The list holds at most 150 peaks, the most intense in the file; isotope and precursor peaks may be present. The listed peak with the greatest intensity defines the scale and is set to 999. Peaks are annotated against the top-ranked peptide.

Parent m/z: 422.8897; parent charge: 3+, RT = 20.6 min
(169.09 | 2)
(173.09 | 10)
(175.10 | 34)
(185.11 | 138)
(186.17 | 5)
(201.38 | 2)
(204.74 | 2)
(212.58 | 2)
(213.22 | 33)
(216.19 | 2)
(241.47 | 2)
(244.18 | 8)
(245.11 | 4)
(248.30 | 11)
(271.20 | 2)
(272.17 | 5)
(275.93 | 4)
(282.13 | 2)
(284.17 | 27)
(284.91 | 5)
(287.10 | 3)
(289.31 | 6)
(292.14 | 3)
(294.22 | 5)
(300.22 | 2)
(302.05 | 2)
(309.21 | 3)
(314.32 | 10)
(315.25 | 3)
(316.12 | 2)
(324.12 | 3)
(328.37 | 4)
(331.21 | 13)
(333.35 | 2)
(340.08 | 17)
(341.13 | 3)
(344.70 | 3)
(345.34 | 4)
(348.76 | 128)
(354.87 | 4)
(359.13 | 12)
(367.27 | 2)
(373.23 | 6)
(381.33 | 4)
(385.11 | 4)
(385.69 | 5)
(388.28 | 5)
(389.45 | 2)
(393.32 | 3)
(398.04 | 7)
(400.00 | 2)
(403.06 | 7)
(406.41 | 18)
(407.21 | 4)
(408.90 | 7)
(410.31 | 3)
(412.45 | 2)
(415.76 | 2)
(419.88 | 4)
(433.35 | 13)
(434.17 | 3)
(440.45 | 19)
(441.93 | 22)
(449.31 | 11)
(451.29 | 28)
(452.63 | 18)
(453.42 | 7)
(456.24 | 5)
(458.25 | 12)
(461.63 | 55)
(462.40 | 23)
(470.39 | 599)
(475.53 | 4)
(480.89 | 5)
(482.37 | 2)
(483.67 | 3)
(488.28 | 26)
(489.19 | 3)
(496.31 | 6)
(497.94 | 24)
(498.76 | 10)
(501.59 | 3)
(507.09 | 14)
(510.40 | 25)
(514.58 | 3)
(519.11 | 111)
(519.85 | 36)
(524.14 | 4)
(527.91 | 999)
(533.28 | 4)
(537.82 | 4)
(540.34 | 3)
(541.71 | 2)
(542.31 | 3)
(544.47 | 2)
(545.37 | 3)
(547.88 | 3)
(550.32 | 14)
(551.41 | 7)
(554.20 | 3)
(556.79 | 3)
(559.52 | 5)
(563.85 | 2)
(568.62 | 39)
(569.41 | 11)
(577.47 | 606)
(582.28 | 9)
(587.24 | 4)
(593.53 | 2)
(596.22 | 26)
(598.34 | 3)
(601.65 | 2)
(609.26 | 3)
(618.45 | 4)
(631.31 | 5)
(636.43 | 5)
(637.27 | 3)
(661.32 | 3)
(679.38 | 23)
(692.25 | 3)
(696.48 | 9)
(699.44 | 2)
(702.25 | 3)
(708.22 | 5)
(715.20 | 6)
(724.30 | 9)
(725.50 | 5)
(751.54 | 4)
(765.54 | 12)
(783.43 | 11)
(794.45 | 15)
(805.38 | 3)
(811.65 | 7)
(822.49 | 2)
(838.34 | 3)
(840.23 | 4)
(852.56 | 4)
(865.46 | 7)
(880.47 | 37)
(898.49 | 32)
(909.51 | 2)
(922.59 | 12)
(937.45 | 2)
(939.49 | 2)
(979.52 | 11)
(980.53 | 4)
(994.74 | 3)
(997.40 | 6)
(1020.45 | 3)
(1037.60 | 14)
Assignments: y9^2 = 527.91, y10^2 = 577.47, y8^2 = 470.39, a2 = 185.11, y5^2 = 348.76, y9-H2O^2 or y9-NH3^2 = 519.11, y1 = 175.10, b2 = 213.22, y3-NH3 = 451.29, y4^2 = 284.17, y5-NH3 = 679.38, y7^2 = 441.93
Matches:
* IVDGADEVHRR (prob. 0.70)
* LVDGADEVHRR (prob. 0.25)
The I/L forms fit the peaks equally well.

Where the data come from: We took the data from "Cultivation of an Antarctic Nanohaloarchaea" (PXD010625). The sample: run type: fraction series; organism: Candidatus Nanohaloarchaeum antarcticus with Halorubrum lacusprofundi (enrichment co-culture); material: cells (whole cell protein extract); extract: SDS-PAGE gel slice, in-gel trypsin digest; fraction: gel slice below 52 kDa. The enzyme used for digestion was trypsin. The spectra were recorded on Orbitrap Fusion Lumos. Expect fragment mass errors of up to 0.5 m/z.